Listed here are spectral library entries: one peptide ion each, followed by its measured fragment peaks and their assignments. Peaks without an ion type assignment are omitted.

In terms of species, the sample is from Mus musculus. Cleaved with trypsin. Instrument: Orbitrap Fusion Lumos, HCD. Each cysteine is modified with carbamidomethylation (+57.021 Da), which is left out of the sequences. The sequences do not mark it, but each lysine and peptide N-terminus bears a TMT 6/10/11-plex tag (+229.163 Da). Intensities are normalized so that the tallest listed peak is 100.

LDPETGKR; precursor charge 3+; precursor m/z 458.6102
175.119 (31) (y1+)
199.108 (17) (internal PE-CO)
227.103 (17) (internal PE)
230.170 (100) (tag ion)
315.259 (27) (a1+)
343.254 (47) (b1+)
345.727 (79) (y4++)
449.769 (15) (y6-H2O++)
450.262 (16) (y6-NH3++)
516.289 (9) (y7++)
555.334 (21) (b3+)
572.372 (26) (y3-NH3+)
656.382 (19) (a4+)
673.419 (32) (y4-NH3+)
684.377 (31) (b4+)
690.445 (9) (y4+)
802.462 (16) (y5-NH3+)
916.540 (15) (y6+)
How sure: confident

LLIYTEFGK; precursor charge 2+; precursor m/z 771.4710
230.170 (91) (tag ion)
315.259 (33) (a1+)
343.254 (77) (b1+)
376.276 (14) (y1+)
428.344 (14) (a2+)
433.297 (28) (y2+)
456.339 (100) (b2+)
541.428 (11) (a3+)
569.423 (61) (b3+)
580.366 (39) (y3+)
691.398 (4) (y4-H2O+)
704.491 (7) (a4+)
709.409 (22) (y4+)
732.486 (25) (b4+)
762.466 (5) (precursor-H2O++)
810.456 (39) (y5+)
815.523 (4) (b5-H2O+)
833.533 (14) (b5+)
934.581 (5) (a6+)
944.566 (6) (b6-H2O+)
955.509 (4) (y6-H2O+)
962.576 (18) (b6+)
973.519 (54) (y6+)
1081.649 (3) (a7+)
1086.603 (26) (y7+)
1109.644 (7) (b7+)
1166.667 (3) (b8+)
1199.687 (21) (y8+)
How sure: confident